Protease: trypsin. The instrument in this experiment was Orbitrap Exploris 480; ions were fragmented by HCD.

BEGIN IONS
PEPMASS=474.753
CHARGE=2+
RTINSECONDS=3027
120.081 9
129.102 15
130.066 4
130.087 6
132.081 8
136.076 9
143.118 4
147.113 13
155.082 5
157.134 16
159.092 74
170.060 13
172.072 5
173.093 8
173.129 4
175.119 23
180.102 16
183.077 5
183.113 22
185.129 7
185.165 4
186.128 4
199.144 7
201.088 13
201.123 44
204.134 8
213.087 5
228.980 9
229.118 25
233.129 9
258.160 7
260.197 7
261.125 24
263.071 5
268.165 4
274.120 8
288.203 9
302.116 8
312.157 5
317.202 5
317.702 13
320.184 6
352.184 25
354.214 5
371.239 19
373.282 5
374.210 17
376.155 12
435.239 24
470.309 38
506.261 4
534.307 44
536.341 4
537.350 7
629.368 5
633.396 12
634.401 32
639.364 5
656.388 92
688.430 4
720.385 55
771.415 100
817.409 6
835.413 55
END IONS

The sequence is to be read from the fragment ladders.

Since the precursor at m/z 474.753 has charge 2+, its neutral mass is 947.491 Da.

From the C-terminus, the y series, with water plus one proton (19.018) as its origin:
y1 175.119: +156.101 = R
y2 288.203: +113.084 = L/I
y3 435.239: +147.036 = M(+15.99)
y4 534.307: +99.068 = V
y5 720.385: +186.078 = W
y6 835.413: +115.028 = D
What is left from the last y ion to MH+: 113.09 = L/I

The spectrum is assigned to IDWVM[Oxidation]LR, calculated mass 947.490 Da. Note that the steps do not separate L from I.

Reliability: firm, 99%
Annotation: 159.09 is Imm-W, 175.12 is y1, 201.12 is a2, 229.12 is b2, 288.20 is y2, 352.18 is y5-NH3^2, 371.24 is y3-CH4SO, 435.24 is y3, 470.31 is y4-CH4SO, 534.31 is y4, 656.39 is y5-CH4SO, 720.39 is y5, 771.42 is y6-CH4SO, 817.41 is y6-H2O, 835.41 is y6